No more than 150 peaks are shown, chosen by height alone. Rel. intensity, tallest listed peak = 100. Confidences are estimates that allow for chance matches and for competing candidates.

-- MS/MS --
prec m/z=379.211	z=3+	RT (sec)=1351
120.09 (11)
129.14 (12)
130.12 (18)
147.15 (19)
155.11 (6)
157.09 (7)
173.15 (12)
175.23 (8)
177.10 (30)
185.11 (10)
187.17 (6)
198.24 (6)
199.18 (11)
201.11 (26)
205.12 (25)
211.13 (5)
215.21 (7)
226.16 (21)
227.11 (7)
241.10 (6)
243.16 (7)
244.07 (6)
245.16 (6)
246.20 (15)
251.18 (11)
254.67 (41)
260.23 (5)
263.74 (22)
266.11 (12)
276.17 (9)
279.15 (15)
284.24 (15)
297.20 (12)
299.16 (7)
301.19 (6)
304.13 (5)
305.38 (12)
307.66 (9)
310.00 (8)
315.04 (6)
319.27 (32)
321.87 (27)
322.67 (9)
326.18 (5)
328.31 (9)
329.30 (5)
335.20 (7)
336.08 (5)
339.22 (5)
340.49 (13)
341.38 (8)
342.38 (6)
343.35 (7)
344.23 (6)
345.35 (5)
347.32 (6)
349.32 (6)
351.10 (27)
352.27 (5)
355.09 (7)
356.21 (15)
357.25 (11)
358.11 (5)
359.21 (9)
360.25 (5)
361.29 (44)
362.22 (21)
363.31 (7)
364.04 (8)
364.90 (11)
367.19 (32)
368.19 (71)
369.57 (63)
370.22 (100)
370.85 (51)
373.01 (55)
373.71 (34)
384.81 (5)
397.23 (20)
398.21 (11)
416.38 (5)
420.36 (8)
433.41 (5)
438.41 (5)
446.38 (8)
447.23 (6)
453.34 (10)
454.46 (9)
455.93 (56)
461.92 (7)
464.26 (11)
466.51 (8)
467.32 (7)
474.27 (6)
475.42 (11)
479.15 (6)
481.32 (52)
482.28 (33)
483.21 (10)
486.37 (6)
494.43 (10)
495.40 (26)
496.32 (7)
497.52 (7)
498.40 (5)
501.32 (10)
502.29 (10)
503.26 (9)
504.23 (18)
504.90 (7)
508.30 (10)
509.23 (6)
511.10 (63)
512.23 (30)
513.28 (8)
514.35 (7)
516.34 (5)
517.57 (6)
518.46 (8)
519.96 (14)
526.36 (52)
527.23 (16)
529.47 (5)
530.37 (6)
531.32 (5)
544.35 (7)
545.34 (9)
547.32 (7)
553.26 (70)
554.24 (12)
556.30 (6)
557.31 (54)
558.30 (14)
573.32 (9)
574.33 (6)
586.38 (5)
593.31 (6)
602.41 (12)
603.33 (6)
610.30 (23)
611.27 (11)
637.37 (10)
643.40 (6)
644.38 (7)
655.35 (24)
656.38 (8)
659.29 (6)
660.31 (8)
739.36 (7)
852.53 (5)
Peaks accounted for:
- 147.15: y1
- 284.24: y2
- 397.23: y3
- 526.36: y4
- 655.35: y5
- 328.31: y5²⁺
- 420.36: y7²⁺
- 455.93: y8²⁺
- 519.96: y9²⁺
- 226.16: b2
- 297.20: b3
- 368.19: b4
- 481.32: b5
- 610.30: b6
- 739.36: b7
- 370.22: b7²⁺
- 852.53: b8
- 495.40: b9²⁺
- 129.14: y1-H2O
- 130.12: y1-NH3
- 508.30: y4-H2O
- 279.15: b3-H2O
- 361.29: b7-H2O²⁺
- 527.23: y4 13C
- 611.27: b6 13C
- 656.38: y5 13C
Possible sequences:
1) PQAALEEIHK, almost certain
Modifications: none
Matched intensity: 30%
Neutral mass: 1134.611 Da
Cleavage: one end was not made by the enzyme

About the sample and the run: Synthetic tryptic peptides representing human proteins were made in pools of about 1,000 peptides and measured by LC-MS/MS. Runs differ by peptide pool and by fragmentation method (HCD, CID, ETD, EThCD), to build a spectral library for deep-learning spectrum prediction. Sample details: run type: standard; material: synthetic tryptic peptide pool. The peptide ions were fragmented by CID; the mass spectrometer was Orbitrap Fusion ETD. Expect fragment mass errors of up to 0.5 m/z. The sample consists of synthetic peptides.